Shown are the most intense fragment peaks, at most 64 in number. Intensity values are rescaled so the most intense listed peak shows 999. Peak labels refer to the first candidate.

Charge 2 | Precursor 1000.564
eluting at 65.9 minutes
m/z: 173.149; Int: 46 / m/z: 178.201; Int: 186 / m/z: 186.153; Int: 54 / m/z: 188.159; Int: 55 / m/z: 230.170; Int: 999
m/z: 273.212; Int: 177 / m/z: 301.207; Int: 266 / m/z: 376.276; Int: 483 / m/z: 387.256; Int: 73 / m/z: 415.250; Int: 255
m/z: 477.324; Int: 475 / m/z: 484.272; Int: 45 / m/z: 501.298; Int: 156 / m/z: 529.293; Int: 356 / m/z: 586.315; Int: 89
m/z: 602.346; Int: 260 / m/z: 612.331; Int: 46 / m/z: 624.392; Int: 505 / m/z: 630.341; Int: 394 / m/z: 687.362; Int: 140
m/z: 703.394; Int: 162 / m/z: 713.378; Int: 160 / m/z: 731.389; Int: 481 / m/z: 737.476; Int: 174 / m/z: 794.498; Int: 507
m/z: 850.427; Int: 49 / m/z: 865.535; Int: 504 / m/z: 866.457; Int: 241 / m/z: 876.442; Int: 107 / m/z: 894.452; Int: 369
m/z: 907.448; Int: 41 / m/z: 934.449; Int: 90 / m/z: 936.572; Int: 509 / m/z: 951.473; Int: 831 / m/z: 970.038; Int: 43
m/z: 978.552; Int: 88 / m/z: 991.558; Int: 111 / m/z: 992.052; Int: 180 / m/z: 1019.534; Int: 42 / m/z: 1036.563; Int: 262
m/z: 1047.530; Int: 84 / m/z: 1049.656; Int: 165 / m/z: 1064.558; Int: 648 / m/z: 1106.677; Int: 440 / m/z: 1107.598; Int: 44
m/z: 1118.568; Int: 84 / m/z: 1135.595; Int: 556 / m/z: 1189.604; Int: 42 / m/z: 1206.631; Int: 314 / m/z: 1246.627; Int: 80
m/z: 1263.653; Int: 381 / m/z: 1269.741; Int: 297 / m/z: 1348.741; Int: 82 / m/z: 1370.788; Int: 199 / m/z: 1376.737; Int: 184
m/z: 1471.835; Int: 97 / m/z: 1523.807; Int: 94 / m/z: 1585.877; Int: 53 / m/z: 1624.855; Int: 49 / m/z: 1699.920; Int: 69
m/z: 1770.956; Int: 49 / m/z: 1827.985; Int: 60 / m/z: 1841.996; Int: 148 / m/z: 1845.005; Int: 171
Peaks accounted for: y1 = 376.276 | y2 = 477.324 | y3 = 624.392 | y4 = 737.476 | y5 = 794.498 | y6 = 865.535 | y7 = 936.572 | y8 = 1049.656 | y9 = 1106.677 | y10 = 1269.741 | y11 = 1370.788 | y12 = 1471.835 | y13 = 1585.877 | y14 = 1699.920 | b1 = 301.207 | b2 = 415.250 | b3 = 529.293 | b4 = 630.341 | b5 = 731.389 | b6 = 894.452 | b7 = 951.473 | b8 = 1064.558 | b9 = 1135.595 | b10 = 1206.631 | b11 = 1263.653 | b12 = 1376.737 | b13 = 1523.807 | b14 = 1624.855 | b4-H2O = 612.331 | b5-H2O = 713.378 | b6-H2O = 876.442 | b7-NH3 = 934.449 | b8-NH3 = 1047.530 | b9-NH3 = 1118.568 | b10-NH3 = 1189.604 | b11-NH3 = 1246.627 | a1 = 273.212 | a2 = 387.256 | a3 = 501.298 | a4 = 602.346 | a5 = 703.394 | a6 = 866.457 | a8 = 1036.563 | a9 = 1107.598 | a12 = 1348.741 | prec-H2O 2+ = 991.558 | prec-NH3 2+ = 992.052 | whole tag = 230.170
Peptide call: [+229.1629]-ANNTTYGLAAGLFTK[+229.1629]
Probability correct: 99%
Alternative assignments: -
Mods: a TMT 6/10/11-plex tag on the N-terminus and a TMT 6/10/11-plex tag on K15; Elemental formula: C85[13C]8H148N20[15N]2O26; Share of listed intensity explained: 91%; Bonds covered: 14 of 14; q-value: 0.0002; Species: Mus musculus; Neutral mass: 1999.113 Da; Order not shown by the fragments: none

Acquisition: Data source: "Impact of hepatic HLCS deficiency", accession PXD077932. The material is from Mus musculus. Recorded for this sample: run type: fraction series; material: liver; genotype: Hlcs floxed; time: 24 h fasted; tmt mix: eGFP-injected control and iCre-injected Hlcs liver knockout; fraction: 12. Enzyme used for proteolysis: trypsin. Spectra were acquired by HCD fragmentation; the instrument was Orbitrap Fusion Lumos.